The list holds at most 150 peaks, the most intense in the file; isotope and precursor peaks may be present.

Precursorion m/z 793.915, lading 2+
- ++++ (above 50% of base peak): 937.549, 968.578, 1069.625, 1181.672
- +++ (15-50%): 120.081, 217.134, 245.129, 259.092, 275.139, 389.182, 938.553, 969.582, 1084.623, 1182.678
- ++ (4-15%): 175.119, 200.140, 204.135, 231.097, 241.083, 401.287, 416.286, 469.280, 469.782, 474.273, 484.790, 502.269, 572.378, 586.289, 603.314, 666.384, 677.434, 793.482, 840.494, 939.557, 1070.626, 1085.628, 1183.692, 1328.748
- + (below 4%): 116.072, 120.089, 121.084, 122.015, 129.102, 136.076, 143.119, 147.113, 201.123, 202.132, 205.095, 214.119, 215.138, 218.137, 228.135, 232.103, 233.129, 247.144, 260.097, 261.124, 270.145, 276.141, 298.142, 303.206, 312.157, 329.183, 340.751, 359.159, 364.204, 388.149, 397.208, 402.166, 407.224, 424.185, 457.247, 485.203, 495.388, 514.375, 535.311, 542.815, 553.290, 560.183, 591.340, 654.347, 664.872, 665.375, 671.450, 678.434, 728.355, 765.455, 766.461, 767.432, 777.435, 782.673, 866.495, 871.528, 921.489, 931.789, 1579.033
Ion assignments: 175.119 is y1 +R, 401.287 is y3 +IL, 514.375 is y4 +I, 677.434 is y5 +Y, 840.494 is y6 +Y, 937.549 is y7 +P, 469.280 is y7^2+, 1084.623 is y8 +F, 542.815 is y8^2+, 1181.672 is y9 +P, 591.340 is y9^2+, 1328.748 is y10 +F, 664.872 is y10^2+, 259.092 is b2 +EE, 241.083 is b2-H2O, 388.149 is b3-H2O, 485.203 is b4-H2O, 231.097 is a2, 217.134 is int FP-CO, 233.129 is int PY-CO, 245.129 is int FP, 261.124 is int PY, 424.185 is int PYY, 120.081 is Imm-F, 136.076 is Imm-Y, 121.084 is Imm-F isotope, 218.137 is int FP-CO isotope, 232.103 is a2 isotope, 260.097 is b2 isotope, 469.782 is y7^2+ isotope, 665.375 is y10^2+ isotope, 678.434 is y5 isotope, 938.553 is y7 isotope, 939.557 is y7 2nd isotope, 1085.628 is y8 isotope, 1182.678 is y9 isotope, 1183.692 is y9 2nd isotope
Leading candidate: EEFPFPYYIILR
Confidence: 99%
Chemical formula: C80H111N15O19 | Calculated mass: 1585.8181 Da | Intensity explained: 56% | Cleavages seen: 9 of 11 | Protein: Midasin (MDN1, Q9NU22) | Residues: 5559-5570 | Taxon: Homo sapiens | Neutral mass: 1585.815 Da | Stretches of unproven order: none

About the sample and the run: The sample originates from Homo sapiens. Recorded for this sample: run type: fraction series; strain: Hep3B; material: cells; health: hepatocellular carcinoma; method: Q Exactive, data-dependent LC-MS/MS; fraction: fraction 16. Acquired with HCD fragmentation.